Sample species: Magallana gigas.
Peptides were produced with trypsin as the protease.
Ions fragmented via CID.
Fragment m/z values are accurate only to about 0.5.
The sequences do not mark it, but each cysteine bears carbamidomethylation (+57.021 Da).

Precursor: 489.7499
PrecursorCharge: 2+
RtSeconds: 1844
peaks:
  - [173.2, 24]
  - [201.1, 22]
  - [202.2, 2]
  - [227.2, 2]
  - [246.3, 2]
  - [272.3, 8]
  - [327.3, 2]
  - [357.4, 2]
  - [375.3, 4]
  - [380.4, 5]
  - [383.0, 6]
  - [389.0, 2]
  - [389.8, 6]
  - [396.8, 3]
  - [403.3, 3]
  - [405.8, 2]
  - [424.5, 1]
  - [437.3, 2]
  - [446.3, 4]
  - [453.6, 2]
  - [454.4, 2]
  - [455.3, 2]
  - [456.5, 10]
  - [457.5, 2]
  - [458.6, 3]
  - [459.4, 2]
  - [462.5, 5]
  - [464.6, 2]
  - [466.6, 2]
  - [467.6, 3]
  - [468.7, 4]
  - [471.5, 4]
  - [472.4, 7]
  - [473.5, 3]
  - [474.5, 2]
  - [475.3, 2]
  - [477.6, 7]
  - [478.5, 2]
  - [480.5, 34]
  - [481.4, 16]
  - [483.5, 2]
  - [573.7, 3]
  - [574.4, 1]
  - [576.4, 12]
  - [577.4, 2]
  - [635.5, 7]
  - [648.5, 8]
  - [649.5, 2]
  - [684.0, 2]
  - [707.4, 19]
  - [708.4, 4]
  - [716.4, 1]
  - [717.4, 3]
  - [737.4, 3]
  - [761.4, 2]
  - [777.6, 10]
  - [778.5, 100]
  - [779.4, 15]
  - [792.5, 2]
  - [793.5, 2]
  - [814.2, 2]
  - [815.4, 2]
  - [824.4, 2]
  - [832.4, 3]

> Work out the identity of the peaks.
y2 +VK at 246.3 | y3 +E at 375.3 | y5 +NS at 576.4 | y6 +M at 707.4 | y7 +A at 778.5 | y7^2 at 389.8 | y8^2 +L at 446.3 | b2 +SL at 201.1 | b3 +A at 272.3 | b4 +M at 403.3 | b8 at 832.4 | b8-17 at 815.4 | a2 at 173.2 | precursor-18^2 at 480.5 | y5 isotope at 577.4 | y6 isotope at 708.4 | y7 isotope at 779.4

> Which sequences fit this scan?
SLAMNSEVK
ID confidence: confident, 99%

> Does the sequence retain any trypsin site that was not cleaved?
It has none.

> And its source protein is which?
15-hydroxyprostaglandin dehydrogenase [NAD(+)] (CGI_10008555, K1QD88), residues 166 to 174; the same sequence is also encoded elsewhere (other genes: 3).

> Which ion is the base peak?
Ion: y7. m/z: 778.5. Corresponds to the last 7 residues (AMNSEVK), charge 1+.